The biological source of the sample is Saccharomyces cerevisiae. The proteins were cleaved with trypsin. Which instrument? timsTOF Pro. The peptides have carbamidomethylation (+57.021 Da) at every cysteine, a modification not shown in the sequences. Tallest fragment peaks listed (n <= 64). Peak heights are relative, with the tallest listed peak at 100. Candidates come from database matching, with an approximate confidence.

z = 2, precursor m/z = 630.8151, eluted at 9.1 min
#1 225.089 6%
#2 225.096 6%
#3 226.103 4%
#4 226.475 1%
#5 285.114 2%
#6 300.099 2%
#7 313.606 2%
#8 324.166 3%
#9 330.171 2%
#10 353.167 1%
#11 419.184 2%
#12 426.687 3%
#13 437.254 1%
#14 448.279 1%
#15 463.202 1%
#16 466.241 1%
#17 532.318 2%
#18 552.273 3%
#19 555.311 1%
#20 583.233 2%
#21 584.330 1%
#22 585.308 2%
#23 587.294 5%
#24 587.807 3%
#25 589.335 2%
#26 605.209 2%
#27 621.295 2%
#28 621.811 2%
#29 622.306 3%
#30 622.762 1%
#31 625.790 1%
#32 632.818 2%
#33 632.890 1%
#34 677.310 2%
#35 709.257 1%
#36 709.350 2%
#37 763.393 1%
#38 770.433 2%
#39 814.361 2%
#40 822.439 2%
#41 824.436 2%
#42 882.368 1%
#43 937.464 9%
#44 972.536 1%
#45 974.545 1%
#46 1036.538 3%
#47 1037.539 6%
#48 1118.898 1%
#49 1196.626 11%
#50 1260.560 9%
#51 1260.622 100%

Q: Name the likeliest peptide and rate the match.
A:
- SHVDINM(ox)STIK: 99%

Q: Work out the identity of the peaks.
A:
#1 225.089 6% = ?
#2 225.096 6% = b2
#3 226.103 4% = ?
#4 226.475 1% = ?
#5 285.114 2% = ?
#6 300.099 2% = ?
#7 313.606 2% = ?
#8 324.166 3% = b3
#9 330.171 2% = ?
#10 353.167 1% = ?
#11 419.184 2% = ?
#12 426.687 3% = ?
#13 437.254 1% = ?
#14 448.279 1% = y4
#15 463.202 1% = ?
#16 466.241 1% = ?
#17 532.318 2% = ?
#18 552.273 3% = b5
#19 555.311 1% = ?
#20 583.233 2% = ?
#21 584.330 1% = ?
#22 585.308 2% = ?
#23 587.294 5% = y10 2+
#24 587.807 3% = ?
#25 589.335 2% = ?
#26 605.209 2% = ?
#27 621.295 2% = ?
#28 621.811 2% = prec-H2O 2+
#29 622.306 3% = prec-NH3 2+
#30 622.762 1% = ?
#31 625.790 1% = ?
#32 632.818 2% = ?
#33 632.890 1% = ?
#34 677.310 2% = ?
#35 709.257 1% = ?
#36 709.350 2% = y6
#37 763.393 1% = ?
#38 770.433 2% = ?
#39 814.361 2% = ?
#40 822.439 2% = y7
#41 824.436 2% = ?
#42 882.368 1% = b8-H2O
#43 937.464 9% = y8
#44 972.536 1% = y9-CH4SO
#45 974.545 1% = ?
#46 1036.538 3% = y9
#47 1037.539 6% = ?
#48 1118.898 1% = ?
#49 1196.626 11% = ?
#50 1260.560 9% = ?
#51 1260.622 100% = prec

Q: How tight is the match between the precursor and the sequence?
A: Against the calculated m/z of 630.8163, the error is -1.9 ppm.

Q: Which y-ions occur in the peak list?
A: y4, y6, y7, y8, y9 and y10.

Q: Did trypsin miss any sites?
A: Zero.

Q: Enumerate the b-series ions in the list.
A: b2, b3 and b5.